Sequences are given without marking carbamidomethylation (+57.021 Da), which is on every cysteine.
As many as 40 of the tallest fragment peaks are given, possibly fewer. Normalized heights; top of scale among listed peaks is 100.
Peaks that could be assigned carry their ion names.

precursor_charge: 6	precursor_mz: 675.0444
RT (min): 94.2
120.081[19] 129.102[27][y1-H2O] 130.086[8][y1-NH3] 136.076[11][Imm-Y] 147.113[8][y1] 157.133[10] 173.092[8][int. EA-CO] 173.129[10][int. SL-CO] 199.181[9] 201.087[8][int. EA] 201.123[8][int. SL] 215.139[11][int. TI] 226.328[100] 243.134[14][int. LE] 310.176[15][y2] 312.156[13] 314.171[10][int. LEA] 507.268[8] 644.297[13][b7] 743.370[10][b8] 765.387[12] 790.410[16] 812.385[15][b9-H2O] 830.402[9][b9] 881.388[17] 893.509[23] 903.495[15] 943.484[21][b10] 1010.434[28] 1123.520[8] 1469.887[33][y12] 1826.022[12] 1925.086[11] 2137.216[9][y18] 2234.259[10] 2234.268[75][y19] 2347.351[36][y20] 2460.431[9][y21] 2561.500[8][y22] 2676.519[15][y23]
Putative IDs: {"KEGNASGVSLLEALDTILPPTRPTDKPLRLPLQDVYK": 0.90}
Error: -0.8 ppm
Bond coverage: 13 of 36
Likely interfering peptide: IKADYAQLLEDMQNAFR, charge 3, m/z 676.01; its peaks: 507.268 is y4, 790.410 is b7, 903.495 is b8, 1010.434 is y8, 1123.520 is y9

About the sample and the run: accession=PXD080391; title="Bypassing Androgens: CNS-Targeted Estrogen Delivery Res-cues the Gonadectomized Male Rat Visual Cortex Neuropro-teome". Sample: Rattus norvegicus. Recorded for this sample: strain: Brown Norway; material: visual cortex; treatment: orchiectomy. Proteins were subjected to digestion with trypsin. The instrument was Orbitrap Exploris 480.